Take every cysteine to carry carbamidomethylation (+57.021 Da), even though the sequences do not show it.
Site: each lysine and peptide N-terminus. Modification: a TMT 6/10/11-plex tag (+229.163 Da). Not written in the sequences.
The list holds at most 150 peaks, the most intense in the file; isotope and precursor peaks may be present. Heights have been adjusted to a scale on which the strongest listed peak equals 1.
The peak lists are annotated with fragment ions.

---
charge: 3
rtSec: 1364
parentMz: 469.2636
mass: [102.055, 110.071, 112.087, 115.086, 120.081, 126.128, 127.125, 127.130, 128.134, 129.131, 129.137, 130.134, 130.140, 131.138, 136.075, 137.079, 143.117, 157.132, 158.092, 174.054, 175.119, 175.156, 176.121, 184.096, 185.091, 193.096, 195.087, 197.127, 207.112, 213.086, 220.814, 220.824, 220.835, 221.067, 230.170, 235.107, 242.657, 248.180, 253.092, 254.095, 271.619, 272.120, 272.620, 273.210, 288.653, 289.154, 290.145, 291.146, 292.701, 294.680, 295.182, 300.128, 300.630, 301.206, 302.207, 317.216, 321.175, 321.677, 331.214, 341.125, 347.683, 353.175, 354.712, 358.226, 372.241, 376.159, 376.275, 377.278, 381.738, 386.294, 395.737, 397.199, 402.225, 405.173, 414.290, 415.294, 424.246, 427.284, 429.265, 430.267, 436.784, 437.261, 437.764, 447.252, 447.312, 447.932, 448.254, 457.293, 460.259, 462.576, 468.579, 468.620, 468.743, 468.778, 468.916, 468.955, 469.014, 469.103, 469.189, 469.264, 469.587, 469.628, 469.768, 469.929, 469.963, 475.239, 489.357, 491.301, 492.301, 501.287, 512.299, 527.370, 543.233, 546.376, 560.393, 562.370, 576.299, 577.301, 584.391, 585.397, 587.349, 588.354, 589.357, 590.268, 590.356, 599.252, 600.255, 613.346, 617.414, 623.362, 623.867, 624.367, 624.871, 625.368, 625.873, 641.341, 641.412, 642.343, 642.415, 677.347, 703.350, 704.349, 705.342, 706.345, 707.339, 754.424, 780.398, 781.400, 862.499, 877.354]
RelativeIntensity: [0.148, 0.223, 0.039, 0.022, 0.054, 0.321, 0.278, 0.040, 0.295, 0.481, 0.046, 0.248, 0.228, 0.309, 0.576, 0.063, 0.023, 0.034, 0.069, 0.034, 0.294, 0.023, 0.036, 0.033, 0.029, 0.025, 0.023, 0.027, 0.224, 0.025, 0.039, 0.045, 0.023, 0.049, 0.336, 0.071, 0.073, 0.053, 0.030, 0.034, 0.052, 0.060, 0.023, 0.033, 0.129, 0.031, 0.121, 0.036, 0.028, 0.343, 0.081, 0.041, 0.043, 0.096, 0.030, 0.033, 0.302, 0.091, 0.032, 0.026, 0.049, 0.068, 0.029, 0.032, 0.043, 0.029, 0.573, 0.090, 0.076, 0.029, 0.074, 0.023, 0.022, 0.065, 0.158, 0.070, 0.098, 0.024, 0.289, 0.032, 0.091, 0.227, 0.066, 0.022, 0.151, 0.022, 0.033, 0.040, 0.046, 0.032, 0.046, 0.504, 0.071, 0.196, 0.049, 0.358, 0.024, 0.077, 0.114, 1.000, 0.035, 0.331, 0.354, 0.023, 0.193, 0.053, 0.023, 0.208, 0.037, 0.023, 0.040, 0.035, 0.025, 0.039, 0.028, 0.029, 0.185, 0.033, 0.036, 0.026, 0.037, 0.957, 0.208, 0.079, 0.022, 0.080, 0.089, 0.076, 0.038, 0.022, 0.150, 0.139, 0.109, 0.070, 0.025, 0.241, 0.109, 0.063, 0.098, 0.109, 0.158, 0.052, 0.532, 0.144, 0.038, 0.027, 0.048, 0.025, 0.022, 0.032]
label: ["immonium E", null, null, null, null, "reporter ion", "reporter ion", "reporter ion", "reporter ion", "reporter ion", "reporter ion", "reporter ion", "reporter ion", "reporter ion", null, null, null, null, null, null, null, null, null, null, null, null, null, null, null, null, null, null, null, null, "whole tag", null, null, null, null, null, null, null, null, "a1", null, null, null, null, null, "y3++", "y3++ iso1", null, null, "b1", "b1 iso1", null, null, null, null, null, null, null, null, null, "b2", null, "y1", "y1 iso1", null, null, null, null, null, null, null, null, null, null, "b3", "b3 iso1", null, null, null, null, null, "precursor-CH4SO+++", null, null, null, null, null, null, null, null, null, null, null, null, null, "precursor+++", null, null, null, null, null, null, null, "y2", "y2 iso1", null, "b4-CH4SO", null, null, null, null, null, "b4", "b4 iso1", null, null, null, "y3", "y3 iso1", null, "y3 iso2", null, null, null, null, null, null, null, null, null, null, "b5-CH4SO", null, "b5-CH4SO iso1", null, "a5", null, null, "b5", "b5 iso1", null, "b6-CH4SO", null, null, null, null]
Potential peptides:
1. AAGM[Oxidation]ELPDK: 0.99
Chemical formula: C55[13C]8H106N12[15N]2O19S | Calculated monoisotopic mass: 1404.7688 Da | Precursor error: +0.1 ppm | Share of listed intensity explained: 47% | From protein: Tungsten ABC transporter substrate-binding protein (DQK91_04890, A0A6P1ZKL6) | Taxon: Oceanidesulfovibrio marinus | Measured neutral mass: 1404.769 Da
Likely interfering peptide: ALLGGYGHDDR, 3+, precursor 468.25. Ions: y1 175.119, y2 290.145, y3 405.173, b2 414.290, b3 527.370, b4 584.391, y5 599.252, b5 641.412

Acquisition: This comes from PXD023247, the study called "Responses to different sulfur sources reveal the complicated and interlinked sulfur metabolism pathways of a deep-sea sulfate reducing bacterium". The origin of the sample is Oceanidesulfovibrio marinus. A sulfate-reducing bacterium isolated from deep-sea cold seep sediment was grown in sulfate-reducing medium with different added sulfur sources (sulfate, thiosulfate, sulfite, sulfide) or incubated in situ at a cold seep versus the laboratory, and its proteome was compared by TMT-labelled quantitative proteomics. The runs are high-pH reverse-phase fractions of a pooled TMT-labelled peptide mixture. Cells lysed by sonication in 8 M urea; reduced, alkylated, trypsin digested; TMT labelled, pooled; high-pH reverse-phase fractionation; nanoLC-MS/MS on Q Exactive Plus, NSI positive mode, data-dependent acquisition. Sample conditions: run type: fraction series; strain: CS1; material: cells. The digesting enzyme was trypsin. These are HCD spectra acquired on Q Exactive Plus.